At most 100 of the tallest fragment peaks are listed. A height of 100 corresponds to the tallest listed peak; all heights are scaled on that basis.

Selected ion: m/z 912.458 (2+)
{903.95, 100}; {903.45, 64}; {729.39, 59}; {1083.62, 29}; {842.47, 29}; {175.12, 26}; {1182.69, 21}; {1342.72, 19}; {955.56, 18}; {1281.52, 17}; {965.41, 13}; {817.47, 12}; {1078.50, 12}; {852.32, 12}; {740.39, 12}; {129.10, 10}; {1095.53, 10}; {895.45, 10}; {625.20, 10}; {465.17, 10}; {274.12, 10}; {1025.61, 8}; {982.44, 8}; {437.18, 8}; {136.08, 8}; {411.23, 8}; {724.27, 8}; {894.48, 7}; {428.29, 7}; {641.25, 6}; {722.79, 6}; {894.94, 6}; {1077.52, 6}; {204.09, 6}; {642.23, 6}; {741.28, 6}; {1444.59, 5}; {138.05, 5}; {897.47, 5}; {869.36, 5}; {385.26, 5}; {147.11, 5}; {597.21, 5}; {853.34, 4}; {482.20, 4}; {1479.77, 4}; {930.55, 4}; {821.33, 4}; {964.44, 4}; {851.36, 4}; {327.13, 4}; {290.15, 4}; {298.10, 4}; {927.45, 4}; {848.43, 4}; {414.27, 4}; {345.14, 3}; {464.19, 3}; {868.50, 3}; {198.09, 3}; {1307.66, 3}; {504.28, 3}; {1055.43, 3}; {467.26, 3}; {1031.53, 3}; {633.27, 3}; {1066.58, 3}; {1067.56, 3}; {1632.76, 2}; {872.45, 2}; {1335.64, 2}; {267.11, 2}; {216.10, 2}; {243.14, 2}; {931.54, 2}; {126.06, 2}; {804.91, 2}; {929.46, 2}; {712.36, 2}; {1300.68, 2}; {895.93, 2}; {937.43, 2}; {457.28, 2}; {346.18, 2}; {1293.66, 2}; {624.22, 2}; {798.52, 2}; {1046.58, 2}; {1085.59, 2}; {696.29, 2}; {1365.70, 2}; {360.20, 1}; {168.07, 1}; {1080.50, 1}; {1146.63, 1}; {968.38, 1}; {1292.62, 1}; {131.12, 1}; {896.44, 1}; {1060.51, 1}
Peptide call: QSEHC(+57.02)VQILPQTIDR 99%
PTMs: carbamidomethylation on C5
Intensity explained: 68%
Cleavages seen: 12 of 14
Protein: Dynactin subunit 2 (100122883, A0A7M7PW04)
Species: Nasonia vitripennis
Measured neutral mass: 1822.901 Da
Residues whose order the peaks leave open: P10-Q11, T12-I13
Labelled peaks:
* 175.12 = y1+
* 198.09 = b2-H2O+
* 216.10 = b2+
* 267.11 = int. EH
* 290.15 = y2+
* 298.10 = int. HC(+57.02)
* 327.13 = b3-H2O+
* 345.14 = b3+
* 464.19 = b4-H2O+
* 465.17 = b4-NH3+
* 482.20 = b4+
* 504.28 = y4+
* 624.22 = b5-H2O+
* 625.20 = b5-NH3+
* 642.23 = b5+
* 712.36 = y6-NH3+
* 724.27 = b6-NH3+
* 729.39 = y6+
* 740.39 = y12++
* 804.91 = y13++
* 842.47 = y7+
* 848.43 = y14++
* 851.36 = b7-H2O+
* 852.32 = b7-NH3+
* 869.36 = b7+
* 903.45 = parent-H2O++
* 903.95 = parent-NH3++
* 955.56 = y8+
* 964.44 = b8-H2O+
* 965.41 = b8-NH3+
* 982.44 = b8+
* 1066.58 = y9-NH3+
* 1077.52 = b9-H2O+
* 1078.50 = b9-NH3+
* 1083.62 = y9+
* 1095.53 = b9+
* 1182.69 = y10+
* 1342.72 = y11+
* 1479.77 = y12+
* 1632.76 = b14-NH3+

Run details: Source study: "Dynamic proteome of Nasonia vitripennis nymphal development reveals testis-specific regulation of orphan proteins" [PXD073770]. In terms of species, the sample is from Nasonia vitripennis. Protease used: trypsin. The experiment used Q Exactive HF as its mass spectrometer.